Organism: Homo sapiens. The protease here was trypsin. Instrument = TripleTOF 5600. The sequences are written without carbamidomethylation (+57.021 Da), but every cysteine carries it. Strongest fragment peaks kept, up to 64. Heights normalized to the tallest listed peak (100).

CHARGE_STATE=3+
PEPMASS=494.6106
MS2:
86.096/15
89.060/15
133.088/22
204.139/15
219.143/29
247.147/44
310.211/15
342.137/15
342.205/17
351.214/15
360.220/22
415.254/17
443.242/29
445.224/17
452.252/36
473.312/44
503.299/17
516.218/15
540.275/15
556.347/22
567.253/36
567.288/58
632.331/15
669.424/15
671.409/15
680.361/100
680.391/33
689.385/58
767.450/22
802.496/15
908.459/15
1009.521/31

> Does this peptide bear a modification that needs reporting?
None.

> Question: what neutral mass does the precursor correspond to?
With 1.00728 as the proton mass, (m/z − 1.00728) × 3 = 1480.810 Da.

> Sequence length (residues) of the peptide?
Residues: 13.

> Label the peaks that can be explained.
680.36 [y6]; 567.29 [y5]; 689.39 [b6]; 247.15 [b2]; 473.31 [b4]; 452.25 [y4]; 1009.52 [y9]; 556.35 [b5-H2O]; 342.21 [internal-DIL]; 86.10 [L/I immonium]; 908.46 [y8]

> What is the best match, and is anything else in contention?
{"FVLITDILDTFGK": "99%"}

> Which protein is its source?
VPS35 endosomal protein-sorting factor-like (VPS35L, Q7Z3J2), residues 231 to 243.

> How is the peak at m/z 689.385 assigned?
The peak at m/z 689.385 is the ion b6, which here means the first 6 residues (FVLITD), charge 1+.